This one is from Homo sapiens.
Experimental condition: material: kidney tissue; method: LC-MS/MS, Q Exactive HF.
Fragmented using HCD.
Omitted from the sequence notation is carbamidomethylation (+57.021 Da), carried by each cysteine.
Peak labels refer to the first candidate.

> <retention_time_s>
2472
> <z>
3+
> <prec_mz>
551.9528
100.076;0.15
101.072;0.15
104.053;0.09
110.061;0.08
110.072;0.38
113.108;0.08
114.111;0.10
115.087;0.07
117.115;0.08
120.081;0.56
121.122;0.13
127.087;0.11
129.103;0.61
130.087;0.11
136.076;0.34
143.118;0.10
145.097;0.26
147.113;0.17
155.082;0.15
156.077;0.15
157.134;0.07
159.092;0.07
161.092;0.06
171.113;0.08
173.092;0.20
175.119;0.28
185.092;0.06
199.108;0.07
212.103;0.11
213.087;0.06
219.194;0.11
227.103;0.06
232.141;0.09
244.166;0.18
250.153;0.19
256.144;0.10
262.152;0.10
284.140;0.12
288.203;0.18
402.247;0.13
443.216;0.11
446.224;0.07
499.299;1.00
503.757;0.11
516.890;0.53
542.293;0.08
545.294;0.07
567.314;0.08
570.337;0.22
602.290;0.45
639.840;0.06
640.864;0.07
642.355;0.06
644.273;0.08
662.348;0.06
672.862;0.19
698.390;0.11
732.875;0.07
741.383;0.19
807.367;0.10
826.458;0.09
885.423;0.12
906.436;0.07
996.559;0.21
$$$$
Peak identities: [(101.072, "Q immonium"), (110.072, "H immonium"), (120.081, "F immonium"), (143.118, "int(GL-CO)"), (145.097, "a2"), (155.082, "b2-H2O"), (171.113, "int(GL)"), (173.092, "b2"), (175.119, "y1"), (212.103, "b3-H2O"), (232.141, "y2"), (250.153, "y5^2+"), (402.247, "y4"), (499.299, "y5"), (567.314, "y11^2+"), (570.337, "y6"), (698.390, "y7"), (732.875, "y15-NH3^2+"), (741.383, "y15^2+"), (826.458, "y8"), (996.559, "y10")]
Proposed peptide: ATGFSGHGLQQAPGIGR
ID confidence: confident, 99%
Competing matches: -
Modifications: none
Elemental formula: C71H112N24O22
Precursor error: -1.0 ppm
Organism: Homo sapiens